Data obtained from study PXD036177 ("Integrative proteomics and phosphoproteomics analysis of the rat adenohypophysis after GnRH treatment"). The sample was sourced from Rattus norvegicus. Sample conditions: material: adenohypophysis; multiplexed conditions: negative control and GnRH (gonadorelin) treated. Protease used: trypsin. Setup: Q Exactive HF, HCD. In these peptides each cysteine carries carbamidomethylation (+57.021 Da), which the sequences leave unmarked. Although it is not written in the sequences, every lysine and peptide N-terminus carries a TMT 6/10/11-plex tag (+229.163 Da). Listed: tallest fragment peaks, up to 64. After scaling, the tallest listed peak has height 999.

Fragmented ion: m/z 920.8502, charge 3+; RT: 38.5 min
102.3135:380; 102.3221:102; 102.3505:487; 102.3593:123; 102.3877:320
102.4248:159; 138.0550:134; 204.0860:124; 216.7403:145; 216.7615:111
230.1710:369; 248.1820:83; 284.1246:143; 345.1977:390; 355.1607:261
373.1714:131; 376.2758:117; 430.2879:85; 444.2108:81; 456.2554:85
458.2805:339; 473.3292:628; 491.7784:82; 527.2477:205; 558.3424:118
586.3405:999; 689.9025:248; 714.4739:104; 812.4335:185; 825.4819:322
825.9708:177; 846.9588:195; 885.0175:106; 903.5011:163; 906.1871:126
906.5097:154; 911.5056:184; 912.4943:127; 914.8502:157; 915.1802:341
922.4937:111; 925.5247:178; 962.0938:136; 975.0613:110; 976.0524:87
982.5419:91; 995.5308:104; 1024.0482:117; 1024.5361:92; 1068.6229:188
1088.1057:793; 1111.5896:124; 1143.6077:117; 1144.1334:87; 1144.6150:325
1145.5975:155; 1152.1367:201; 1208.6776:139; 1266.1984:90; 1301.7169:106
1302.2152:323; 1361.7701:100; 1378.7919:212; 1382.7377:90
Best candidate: DIQPEVAEATVPGRPGAELQPK [99%]
Chemical formula: C116[13C]8H204N30[15N]2O38
Calculated mass: 2759.5223 Da
From protein: Mitochondrial proton/calcium exchanger protein (Letm1, Q5XIN6)
Residues: 492-513
Peak labels:
230.1710 → intact tag
345.1977 → b1
355.1607 → QPE internal
373.1714 → AEAT internal
376.2758 → y1
430.2879 → a2
458.2805 → b2
473.3292 → y2
558.3424 → a3
586.3405 → b3
689.9025 → y11++
714.4739 → y4
812.4335 → b5
825.4819 → y14++
846.9588 → b14++
911.5056 → b6
914.8502 → p-H2O+++
915.1802 → p-NH3+++
925.5247 → y16++
975.0613 → y17++
982.5419 → b7
1024.0482 → b18++
1068.6229 → y8
1088.1057 → y19++
1111.5896 → b8
1143.6077 → y20-NH3++
1144.6150 → b20++
1152.1367 → y20++
1208.6776 → y21++
1361.7701 → y11-NH3
1378.7919 → y11
1382.7377 → b11